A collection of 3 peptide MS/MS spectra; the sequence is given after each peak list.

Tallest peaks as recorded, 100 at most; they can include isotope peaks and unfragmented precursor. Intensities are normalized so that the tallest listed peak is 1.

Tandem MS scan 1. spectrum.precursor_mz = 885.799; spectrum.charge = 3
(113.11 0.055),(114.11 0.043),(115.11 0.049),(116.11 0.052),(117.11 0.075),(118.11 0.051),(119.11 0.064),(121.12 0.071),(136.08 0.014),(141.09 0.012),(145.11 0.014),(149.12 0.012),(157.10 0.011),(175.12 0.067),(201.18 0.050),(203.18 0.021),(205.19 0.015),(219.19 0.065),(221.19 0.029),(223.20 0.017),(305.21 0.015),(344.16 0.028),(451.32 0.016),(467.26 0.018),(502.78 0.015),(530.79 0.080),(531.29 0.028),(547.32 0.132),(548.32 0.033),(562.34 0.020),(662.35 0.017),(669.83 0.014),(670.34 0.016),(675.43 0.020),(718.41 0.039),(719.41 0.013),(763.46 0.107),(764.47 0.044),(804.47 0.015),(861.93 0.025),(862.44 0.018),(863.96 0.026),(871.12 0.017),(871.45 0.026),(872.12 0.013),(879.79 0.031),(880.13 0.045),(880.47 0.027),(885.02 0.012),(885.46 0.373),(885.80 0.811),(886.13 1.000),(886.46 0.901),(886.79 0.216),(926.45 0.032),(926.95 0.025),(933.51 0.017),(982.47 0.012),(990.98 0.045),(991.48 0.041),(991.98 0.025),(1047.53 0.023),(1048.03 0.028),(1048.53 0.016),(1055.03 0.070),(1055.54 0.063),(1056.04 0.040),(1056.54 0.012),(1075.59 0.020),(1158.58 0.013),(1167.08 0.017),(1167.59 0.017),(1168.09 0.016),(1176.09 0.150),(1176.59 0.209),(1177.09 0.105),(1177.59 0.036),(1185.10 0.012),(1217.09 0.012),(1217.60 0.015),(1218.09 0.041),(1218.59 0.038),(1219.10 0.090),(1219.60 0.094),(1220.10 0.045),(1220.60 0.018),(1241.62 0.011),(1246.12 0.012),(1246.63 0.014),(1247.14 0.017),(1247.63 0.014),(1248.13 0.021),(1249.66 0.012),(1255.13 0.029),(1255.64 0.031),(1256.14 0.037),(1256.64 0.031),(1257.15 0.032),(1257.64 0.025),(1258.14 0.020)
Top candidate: (ac)-SK(itraq8)IEEAAIEYDRIEDGTTLR
Est. probability: 0.99
Mods: acetylation on the N-terminus and an iTRAQ 8-plex tag on K2
Chemical formula: C107[13C]7H187N30[15N]O41
Theoretical neutral mass: 2654.3706 Da
Share of listed intensity explained: 76%
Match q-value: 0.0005
Protein match: Uncharacterized protein (PTTT1_LOCUS1888, A0A8J9WYL0)
Location: 2-21
Neutral mass: 2654.375 Da
Identified fragments:
| m/z | ion |
|---|---|
| 175.12 | y1 |
| 547.32 | y5 |
| 662.35 | y6 |
| 530.79 | y9++ |
| 669.83 | y11++ |
| 861.93 | y15++ |
| 926.45 | y16++ |
| 990.98 | y17++ |
| 1047.53 | y18++ |
| 562.34 | b2 |
| 675.43 | b3 |
| 804.47 | b4 |
| 933.51 | b5 |
| 467.26 | b5++ |
| 502.78 | b6++ |
| 1075.59 | b7 |
| 1055.03 | b15++ |
| 1158.58 | y10-NH3 |
| 1255.13 | y19-NH3++ |
| 1176.09 | b18-NH3++ |
| 879.79 | prec-H2O+++ |
| 885.80 | prec+++ |
| 136.08 | imm Y |
| 305.21 | intact tag |
| 113.11 | reporter ion |
| 114.11 | reporter ion |
| 115.11 | reporter ion |
| 116.11 | reporter ion |
| 117.11 | reporter ion |
| 118.11 | reporter ion |
| 119.11 | reporter ion |
| 121.12 | reporter ion |
| 531.29 | y9++ iso1 |
| 548.32 | y5 iso1 |
| 862.44 | y15++ iso1 |
| 880.13 | prec-H2O+++ iso1 |
| 880.47 | prec-H2O+++ iso2 |
| 886.13 | prec+++ iso1 |
| 886.46 | prec+++ iso2 |
| 886.79 | prec+++ iso3 |
| 926.95 | y16++ iso1 |
| 991.48 | y17++ iso1 |
| 991.98 | y17++ iso2 |
| 1048.03 | y18++ iso1 |
| 1048.53 | y18++ iso2 |
| 1055.54 | b15++ iso1 |
| 1056.04 | b15++ iso2 |
| 1056.54 | b15++ iso3 |
| 1176.59 | b18-NH3++ iso1 |
| 1177.09 | b18-NH3++ iso2 |
| 1177.59 | b18-NH3++ iso3 |
| 1255.64 | y19-NH3++ iso1 |
| 1256.14 | y19-NH3++ iso2 |
| 1256.64 | y19-NH3++ iso3 |

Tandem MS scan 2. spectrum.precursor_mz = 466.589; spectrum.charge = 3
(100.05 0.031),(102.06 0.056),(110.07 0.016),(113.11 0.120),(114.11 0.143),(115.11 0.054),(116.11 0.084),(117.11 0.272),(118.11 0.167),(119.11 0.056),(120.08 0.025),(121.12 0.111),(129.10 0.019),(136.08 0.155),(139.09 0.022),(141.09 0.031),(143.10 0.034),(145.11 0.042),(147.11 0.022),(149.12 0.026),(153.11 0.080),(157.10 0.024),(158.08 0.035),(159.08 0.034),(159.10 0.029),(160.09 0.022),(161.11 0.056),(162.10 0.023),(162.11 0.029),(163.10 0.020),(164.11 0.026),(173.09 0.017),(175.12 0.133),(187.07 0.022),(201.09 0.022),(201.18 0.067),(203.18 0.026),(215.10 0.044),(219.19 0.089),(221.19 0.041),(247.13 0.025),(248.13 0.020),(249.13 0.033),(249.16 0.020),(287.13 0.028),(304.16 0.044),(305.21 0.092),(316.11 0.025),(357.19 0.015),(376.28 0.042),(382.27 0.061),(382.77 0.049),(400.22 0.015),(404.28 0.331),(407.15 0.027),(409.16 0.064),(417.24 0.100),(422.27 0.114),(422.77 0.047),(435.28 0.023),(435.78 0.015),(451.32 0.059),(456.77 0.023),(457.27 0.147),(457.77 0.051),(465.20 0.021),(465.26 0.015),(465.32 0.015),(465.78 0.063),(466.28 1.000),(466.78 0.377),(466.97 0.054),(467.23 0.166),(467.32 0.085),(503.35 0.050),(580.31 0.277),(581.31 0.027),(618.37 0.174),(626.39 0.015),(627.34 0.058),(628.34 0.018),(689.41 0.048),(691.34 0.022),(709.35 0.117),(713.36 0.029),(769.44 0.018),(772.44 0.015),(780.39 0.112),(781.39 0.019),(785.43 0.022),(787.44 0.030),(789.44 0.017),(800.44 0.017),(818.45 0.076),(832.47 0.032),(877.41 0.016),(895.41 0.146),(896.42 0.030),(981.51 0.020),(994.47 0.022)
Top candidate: (itraq8)-VVDAEYLER
Est. probability: 0.99
Mods: an iTRAQ 8-plex tag on the N-terminus
Chemical formula: C55[13C]7H100N15[15N]O20
Theoretical neutral mass: 1396.7505 Da
Share of listed intensity explained: 48%
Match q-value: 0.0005
Protein match: Uncharacterized protein (PTTT1_LOCUS4324, A0A8J9WZW6)
Location: 323-331
Neutral mass: 1396.745 Da
Identified fragments:
| m/z | ion |
|---|---|
| 175.12 | y1 |
| 304.16 | y2 |
| 417.24 | y3 |
| 580.31 | y4 |
| 709.35 | y5 |
| 780.39 | y6 |
| 895.41 | y7 |
| 994.47 | y8 |
| 404.28 | b1 |
| 503.35 | b2 |
| 618.37 | b3 |
| 689.41 | b4 |
| 818.45 | b5 |
| 981.51 | b6 |
| 287.13 | y2-NH3 |
| 400.22 | y3-NH3 |
| 691.34 | y5-H2O |
| 877.41 | y7-H2O |
| 800.44 | b5-H2O |
| 376.28 | a1 |
| 159.08 | int. DA-CO |
| 173.09 | int. AE-CO |
| 187.07 | int. DA |
| 201.09 | int. AE |
| 215.10 | int. VD |
| 316.11 | int. DAE |
| 102.06 | imm E |
| 136.08 | imm Y |
| 305.21 | intact tag |
| 113.11 | reporter ion |
| 114.11 | reporter ion |
| 115.11 | reporter ion |
| 116.11 | reporter ion |
| 117.11 | reporter ion |
| 118.11 | reporter ion |
| 119.11 | reporter ion |
| 121.12 | reporter ion |
| 581.31 | y4 iso1 |
| 781.39 | y6 iso1 |
| 896.42 | y7 iso1 |

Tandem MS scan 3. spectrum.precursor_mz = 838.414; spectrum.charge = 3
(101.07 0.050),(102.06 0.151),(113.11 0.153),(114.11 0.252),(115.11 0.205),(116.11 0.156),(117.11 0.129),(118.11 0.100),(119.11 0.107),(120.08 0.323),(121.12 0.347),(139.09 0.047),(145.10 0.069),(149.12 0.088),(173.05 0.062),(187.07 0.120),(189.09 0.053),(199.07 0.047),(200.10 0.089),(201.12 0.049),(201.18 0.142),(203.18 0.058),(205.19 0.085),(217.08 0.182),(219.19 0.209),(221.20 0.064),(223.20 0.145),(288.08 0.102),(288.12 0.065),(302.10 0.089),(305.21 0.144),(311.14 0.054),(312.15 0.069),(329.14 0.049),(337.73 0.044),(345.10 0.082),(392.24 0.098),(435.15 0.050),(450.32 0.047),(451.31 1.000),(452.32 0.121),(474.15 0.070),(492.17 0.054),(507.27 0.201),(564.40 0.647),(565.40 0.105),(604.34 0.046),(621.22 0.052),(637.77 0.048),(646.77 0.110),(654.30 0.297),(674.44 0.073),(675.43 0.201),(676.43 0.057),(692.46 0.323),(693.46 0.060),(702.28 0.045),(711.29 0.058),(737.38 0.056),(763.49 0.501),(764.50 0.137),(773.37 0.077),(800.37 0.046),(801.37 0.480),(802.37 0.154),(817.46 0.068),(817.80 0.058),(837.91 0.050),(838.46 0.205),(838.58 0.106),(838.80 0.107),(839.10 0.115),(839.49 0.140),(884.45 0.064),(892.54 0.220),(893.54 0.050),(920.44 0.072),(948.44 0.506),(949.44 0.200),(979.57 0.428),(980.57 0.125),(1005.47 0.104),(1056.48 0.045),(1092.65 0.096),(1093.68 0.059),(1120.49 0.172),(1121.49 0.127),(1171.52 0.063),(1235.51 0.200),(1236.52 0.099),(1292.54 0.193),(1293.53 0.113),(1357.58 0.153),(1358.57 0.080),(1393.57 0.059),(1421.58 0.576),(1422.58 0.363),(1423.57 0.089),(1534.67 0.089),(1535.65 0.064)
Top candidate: (itraq8)-SDM(ox)FFGDDGELSEAQLK(itraq8)
Est. probability: 0.99
Mods: an iTRAQ 8-plex tag on the N-terminus, oxidation on M3 and an iTRAQ 8-plex tag on K17
Chemical formula: C95[13C]14H169N25[15N]2O38S
Theoretical neutral mass: 2512.2253 Da
Share of listed intensity explained: 77%
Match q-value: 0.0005
Protein match: TauD/TfdA-like domain-containing protein (PHATRDRAFT_49639, B7GBB0)
Location: 349-365
Neutral mass: 2512.220 Da
Identified fragments:
| m/z | ion |
|---|---|
| 451.31 | y1 |
| 564.40 | y2 |
| 692.46 | y3 |
| 763.49 | y4 |
| 892.54 | y5 |
| 979.57 | y6 |
| 1092.65 | y7 |
| 392.24 | b1 |
| 507.27 | b2 |
| 654.30 | b3 |
| 801.37 | b4 |
| 948.44 | b5 |
| 1005.47 | b6 |
| 1120.49 | b7 |
| 1235.51 | b8 |
| 1292.54 | b9 |
| 1421.58 | b10 |
| 1534.67 | b11 |
| 675.43 | y3-NH3 |
| 884.45 | b5-CH4SO |
| 1056.48 | b7-CH4SO |
| 1171.52 | b8-CH4SO |
| 1357.58 | b10-CH4SO |
| 773.37 | a4 |
| 920.44 | a5 |
| 1393.57 | a10 |
| 173.05 | int. GD |
| 187.07 | int. GE |
| 189.09 | int. SE-CO |
| 199.07 | int. SE-H2O |
| 200.10 | int. AQ |
| 201.12 | int. LS |
| 217.08 | int. SE |
| 288.08 | int. GDD |
| 288.12 | int. SEA |
| 302.10 | int. DGE |
| 311.14 | int. EAQ-H2O |
| 329.14 | int. EAQ |
| 345.10 | int. GDDG |
| 435.15 | int. FGDD |
| 101.07 | imm Q |
| 102.06 | imm E |
| 113.11 | reporter ion |
| 114.11 | reporter ion |
| 115.11 | reporter ion |
| 116.11 | reporter ion |
| 117.11 | reporter ion |
| 118.11 | reporter ion |
| 119.11 | reporter ion |
| 121.12 | reporter ion |
| 452.32 | y1 iso1 |
| 565.40 | y2 iso1 |
| 693.46 | y3 iso1 |
| 764.50 | y4 iso1 |
| 802.37 | b4 iso1 |
| 893.54 | y5 iso1 |
| 949.44 | b5 iso1 |
| 980.57 | y6 iso1 |
| 1121.49 | b7 iso1 |
| 1236.52 | b8 iso1 |
| 1293.53 | b9 iso1 |
| 1422.58 | b10 iso1 |
| 1423.57 | b10 iso2 |

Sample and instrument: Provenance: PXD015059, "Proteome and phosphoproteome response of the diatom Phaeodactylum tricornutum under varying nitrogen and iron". Origin (species): Phaeodactylum tricornutum. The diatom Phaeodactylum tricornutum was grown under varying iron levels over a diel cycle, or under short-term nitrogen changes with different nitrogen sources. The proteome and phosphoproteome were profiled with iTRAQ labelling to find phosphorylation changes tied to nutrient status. Conditions of this sample: material: cells. Protein cleavage by trypsin. Instrument of acquisition: LTQ Orbitrap Velos.